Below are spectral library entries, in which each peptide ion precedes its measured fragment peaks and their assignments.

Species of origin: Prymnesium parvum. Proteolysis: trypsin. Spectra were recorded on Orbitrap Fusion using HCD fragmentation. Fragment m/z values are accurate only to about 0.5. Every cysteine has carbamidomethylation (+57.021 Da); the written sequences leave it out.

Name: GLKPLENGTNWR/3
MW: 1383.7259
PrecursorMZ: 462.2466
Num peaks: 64
120.10 7
129.09 100
130.09 13
136.12 10
143.21 76 a2
145.14 6
147.10 11
149.03 9
157.02 6 y1-H2O
158.12 11 y1-NH3
159.08 27 imm(W)
171.11 14 b2
173.12 13
175.16 27 y1
181.05 6
183.19 35
185.16 7
187.18 6
200.12 7
201.10 7
211.17 21
221.11 6
226.22 8
227.16 6
242.13 6
244.17 12
273.18 7
304.17 6
311.29 13
321.21 10
327.21 7
339.29 11
340.05 12
341.05 8
344.22 6 y2-NH3
358.97 17
361.14 18 y2
367.21 6
396.23 14 b4
429.14 11
440.12 6
458.17 8 y3-NH3
468.31 11
470.20 7
475.24 43 y3
475.73 6
509.46 16 b5
564.22 9
565.26 6
576.32 16 y4
599.19 6
615.29 6 y5-H2O
633.27 24 y5
638.41 11 b6
712.39 9
729.45 8
730.31 9 y6-NH3
747.34 22 y6
858.35 8 y7-H2O
859.33 7
876.32 6 y7
900.62 6
901.48 9
971.41 8
Chance of being right: 0.99